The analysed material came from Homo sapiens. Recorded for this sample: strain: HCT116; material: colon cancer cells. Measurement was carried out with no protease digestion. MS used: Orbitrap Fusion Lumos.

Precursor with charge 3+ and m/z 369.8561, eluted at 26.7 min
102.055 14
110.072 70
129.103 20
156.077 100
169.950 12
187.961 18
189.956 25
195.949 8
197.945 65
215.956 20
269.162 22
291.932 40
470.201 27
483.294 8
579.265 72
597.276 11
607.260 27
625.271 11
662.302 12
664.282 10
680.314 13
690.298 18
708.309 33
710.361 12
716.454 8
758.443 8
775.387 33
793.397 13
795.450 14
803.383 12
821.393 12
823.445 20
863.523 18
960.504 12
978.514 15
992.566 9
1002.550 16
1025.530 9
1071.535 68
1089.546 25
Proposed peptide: ESDRHTLLH (prob. 99%)
Modifications: none | Elemental formula: C46H74N16O16 | Matched intensity: 38% | Cleavages seen: 4 of 8 | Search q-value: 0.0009 | Source protein: Translocation protein SEC63 homolog (SEC63, Q9UGP8) | Protein positions: 417-425 | Protein's organism: Homo sapiens | Neutral mass: 1106.546 Da
Peak assignments: 102.055 [a1], 110.072 [H immonium], 156.077 [y1], 269.162 [y2], 470.201 [b4-H2O], 483.294 [y4], 597.276 [a5], 607.260 [b5-H2O], 625.271 [b5], 708.309 [b6-H2O], 758.443 [y6-H2O], 821.393 [b7-H2O], 960.504 [y8-H2O], 978.514 [y8]